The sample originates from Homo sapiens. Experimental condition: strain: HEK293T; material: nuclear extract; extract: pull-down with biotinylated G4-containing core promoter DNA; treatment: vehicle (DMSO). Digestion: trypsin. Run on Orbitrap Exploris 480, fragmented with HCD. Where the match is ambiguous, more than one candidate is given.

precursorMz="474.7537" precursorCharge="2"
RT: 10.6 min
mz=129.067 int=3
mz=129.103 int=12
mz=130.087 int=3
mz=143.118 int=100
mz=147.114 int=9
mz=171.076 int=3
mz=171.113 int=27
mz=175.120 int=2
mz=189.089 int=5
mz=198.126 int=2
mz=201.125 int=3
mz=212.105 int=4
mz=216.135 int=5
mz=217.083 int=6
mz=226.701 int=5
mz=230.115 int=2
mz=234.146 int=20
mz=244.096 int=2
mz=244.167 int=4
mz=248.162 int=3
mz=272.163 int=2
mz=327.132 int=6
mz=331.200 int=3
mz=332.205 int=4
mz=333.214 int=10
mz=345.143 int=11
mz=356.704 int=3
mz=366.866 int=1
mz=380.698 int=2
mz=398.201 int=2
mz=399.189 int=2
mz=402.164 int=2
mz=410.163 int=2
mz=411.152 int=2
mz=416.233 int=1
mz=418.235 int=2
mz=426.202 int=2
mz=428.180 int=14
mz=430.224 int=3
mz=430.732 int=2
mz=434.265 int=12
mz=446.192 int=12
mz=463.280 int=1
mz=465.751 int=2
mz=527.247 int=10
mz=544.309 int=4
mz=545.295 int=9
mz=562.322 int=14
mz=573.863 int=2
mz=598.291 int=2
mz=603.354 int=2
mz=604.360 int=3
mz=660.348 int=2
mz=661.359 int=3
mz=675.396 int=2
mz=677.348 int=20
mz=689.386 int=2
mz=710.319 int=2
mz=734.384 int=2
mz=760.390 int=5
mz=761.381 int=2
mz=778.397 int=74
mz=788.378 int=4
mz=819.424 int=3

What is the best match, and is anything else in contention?
AVTDQTVSK (confident)

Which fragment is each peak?
129.10 → y1-H2O
130.09 → y1-NH3
143.12 → a2
147.11 → y1
171.11 → b2
189.09 → internal TD-CO
201.13 → internal VT
212.11 → internal QT-H2O
216.14 → y2-H2O
217.08 → internal TD
230.12 → internal QT
234.15 → y2
244.10 → internal DQ
244.17 → a3
272.16 → b3
327.13 → internal TDQ-H2O
333.21 → y3
345.14 → internal TDQ
380.70 → y7-H2O++
434.27 → y4
446.19 → internal TDQT
465.75 → precursor-H2O++
544.31 → y5-H2O
545.30 → y5-NH3
562.32 → y5
598.29 → b6-H2O
677.35 → y6
760.39 → y7-H2O
761.38 → y7-NH3
778.40 → y7

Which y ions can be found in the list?
y1, y2, y3, y4, y5, y6 and y7.

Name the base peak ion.
Peak at m/z 143.118, assigned a2: the first 2 residues (AV), charge 1+, minus CO.

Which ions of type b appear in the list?
b2 and b3.

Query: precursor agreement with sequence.
Taking 474.7535 as the calculated m/z, the error equals +0.5 ppm.